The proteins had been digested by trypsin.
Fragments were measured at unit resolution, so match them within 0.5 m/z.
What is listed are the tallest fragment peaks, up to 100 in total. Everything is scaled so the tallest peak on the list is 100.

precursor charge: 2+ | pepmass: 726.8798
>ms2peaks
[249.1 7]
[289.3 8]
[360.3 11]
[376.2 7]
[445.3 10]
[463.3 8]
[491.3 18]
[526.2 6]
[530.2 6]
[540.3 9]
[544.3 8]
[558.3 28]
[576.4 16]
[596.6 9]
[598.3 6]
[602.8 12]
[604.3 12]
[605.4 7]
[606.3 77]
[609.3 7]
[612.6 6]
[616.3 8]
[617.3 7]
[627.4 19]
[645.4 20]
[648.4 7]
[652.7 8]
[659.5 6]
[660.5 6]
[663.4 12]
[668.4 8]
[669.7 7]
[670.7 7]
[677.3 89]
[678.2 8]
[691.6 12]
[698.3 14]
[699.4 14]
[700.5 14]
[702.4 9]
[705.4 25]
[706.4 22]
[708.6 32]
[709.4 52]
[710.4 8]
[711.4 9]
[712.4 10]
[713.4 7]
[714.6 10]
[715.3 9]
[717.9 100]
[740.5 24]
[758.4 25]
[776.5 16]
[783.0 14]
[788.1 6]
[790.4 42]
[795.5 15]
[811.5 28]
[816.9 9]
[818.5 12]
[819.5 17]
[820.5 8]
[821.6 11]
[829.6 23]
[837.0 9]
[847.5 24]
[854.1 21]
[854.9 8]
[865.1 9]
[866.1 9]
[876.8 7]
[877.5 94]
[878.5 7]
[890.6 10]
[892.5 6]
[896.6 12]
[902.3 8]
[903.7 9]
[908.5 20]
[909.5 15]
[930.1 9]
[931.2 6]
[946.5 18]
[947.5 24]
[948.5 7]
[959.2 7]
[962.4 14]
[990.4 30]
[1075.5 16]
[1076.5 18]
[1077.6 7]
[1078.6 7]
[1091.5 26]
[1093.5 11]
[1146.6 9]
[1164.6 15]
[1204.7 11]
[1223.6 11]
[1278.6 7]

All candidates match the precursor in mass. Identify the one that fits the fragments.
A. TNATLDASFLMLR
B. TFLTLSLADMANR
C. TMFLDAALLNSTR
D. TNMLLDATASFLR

B - TFLTLSLADMANR. How many b and y ions match? 3 for A, 21 for B, 1 for C and 2 for D.

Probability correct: 99%
Peaks accounted for: y2 289.3 | y3 360.3 | y4 491.3 | y5 606.3 | y6 677.3 | y7 790.4 | y8 877.5 | y9 990.4 | y10 1091.5 | y11 1204.7 | y11++ 602.8 | b2 249.1 | b4 463.3 | b5 576.4 | b6 663.4 | b7 776.5 | b8 847.5 | b10 1093.5 | b11 1164.6 | b12 1278.6 | b4-H2O 445.3 | b5-H2O 558.3 | b6-H2O 645.4 | b7-H2O 758.4 | b8-H2O 829.6 | b10-H2O 1075.5 | b11-H2O 1146.6 | a8 819.5 | prec-H2O++ 717.9 | y6 isotope 678.2 | y8 isotope 878.5